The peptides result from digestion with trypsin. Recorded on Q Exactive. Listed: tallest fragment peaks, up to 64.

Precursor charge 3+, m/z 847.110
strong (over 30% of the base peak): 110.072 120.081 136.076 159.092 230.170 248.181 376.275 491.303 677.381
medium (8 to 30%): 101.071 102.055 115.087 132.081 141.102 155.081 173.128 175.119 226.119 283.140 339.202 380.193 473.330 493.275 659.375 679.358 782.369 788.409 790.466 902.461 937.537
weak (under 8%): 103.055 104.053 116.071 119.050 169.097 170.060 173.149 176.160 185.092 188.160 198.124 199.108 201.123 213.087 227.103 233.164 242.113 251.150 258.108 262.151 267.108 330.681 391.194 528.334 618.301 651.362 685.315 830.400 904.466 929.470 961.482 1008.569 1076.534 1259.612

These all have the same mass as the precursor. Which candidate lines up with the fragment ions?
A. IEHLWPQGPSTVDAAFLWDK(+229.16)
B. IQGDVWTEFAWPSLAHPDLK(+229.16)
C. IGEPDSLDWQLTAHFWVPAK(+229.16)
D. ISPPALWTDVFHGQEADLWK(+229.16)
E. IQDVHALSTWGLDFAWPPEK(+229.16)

Answer: A

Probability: 0.99
Interpreted peaks: {"intact tag": 230.170, "F immonium": 120.081, "y1+": 376.275, "H immonium": 110.072, "y3+": 677.381, "y2+": 491.303, "W immonium": 159.092, "b3+": 380.193, "y4+": 790.466, "internal PQ": 226.119, "b5+": 679.358, "b4+": 493.275, "y5+": 937.537, "Q immonium": 101.071, "y3-H2O+": 659.375, "internal PQG": 283.140, "internal GP": 155.081, "E immonium": 102.055, "internal TV-CO": 173.128, "internal HL": 251.150, "internal TV": 201.123, "a5+": 651.362, "b7+": 904.466, "internal EH": 267.108, "y3-NH3++": 330.681, "internal PQ-CO": 198.124, "internal PS": 185.092, "internal DAA": 258.108, "b8+": 961.482, "internal GPS": 242.113, "y6+": 1008.569}